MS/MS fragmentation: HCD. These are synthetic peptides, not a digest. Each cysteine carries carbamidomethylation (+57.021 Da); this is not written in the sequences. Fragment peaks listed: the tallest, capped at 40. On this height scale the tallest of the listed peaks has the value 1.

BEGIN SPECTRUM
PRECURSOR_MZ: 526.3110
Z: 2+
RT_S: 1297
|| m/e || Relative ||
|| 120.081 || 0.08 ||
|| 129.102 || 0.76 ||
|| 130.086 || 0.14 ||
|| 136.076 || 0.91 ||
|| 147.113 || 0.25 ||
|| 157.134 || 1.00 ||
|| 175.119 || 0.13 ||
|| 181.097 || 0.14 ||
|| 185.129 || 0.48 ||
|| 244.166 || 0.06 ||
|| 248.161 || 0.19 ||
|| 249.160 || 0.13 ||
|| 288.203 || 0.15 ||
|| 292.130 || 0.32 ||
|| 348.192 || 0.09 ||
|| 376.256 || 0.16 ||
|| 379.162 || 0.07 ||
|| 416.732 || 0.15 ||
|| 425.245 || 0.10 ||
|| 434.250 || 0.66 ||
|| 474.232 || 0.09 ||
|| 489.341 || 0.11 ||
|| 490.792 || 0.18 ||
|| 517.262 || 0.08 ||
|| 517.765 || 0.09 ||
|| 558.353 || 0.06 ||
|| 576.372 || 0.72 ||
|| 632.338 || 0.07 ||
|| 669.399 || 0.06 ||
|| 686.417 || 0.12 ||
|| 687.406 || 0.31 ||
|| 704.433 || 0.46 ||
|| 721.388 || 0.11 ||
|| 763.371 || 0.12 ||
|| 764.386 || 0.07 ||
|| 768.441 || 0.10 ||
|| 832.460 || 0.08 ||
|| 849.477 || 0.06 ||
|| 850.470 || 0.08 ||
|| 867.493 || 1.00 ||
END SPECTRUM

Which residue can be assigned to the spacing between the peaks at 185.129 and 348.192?
The step is 163.063; tyrosine (Y) has residue mass 163.063 and matches it.

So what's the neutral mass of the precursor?
The value is 1050.607 Da, the product of (m/z − 1.00728) and 2.

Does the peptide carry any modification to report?
No.

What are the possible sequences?
ALYQSLKTK
P(correct): 99%

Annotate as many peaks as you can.
147.113	y1
248.161	y2
376.256	y3
489.341	y4
576.372	y5
704.433	y6
867.493	y7
434.250	y7²⁺
490.792	y8²⁺
185.129	b2
348.192	b3
129.102	y1-H2O
130.086	y1-NH3
686.417	y6-H2O
687.406	y6-NH3
849.477	y7-H2O
850.470	y7-NH3
425.245	y7-H2O²⁺
157.134	a2
292.130	internal YQ
379.162	internal YQS
136.076	imm Y

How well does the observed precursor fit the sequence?
Theory gives m/z 526.3109; the error is then +0.1 ppm.

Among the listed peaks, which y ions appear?
y1, y2, y3, y4, y5, y6, y7 and y8.

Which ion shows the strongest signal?
m/z 157.134 is due to a2, that is, the first 2 residues (AL), charge 1+, minus CO.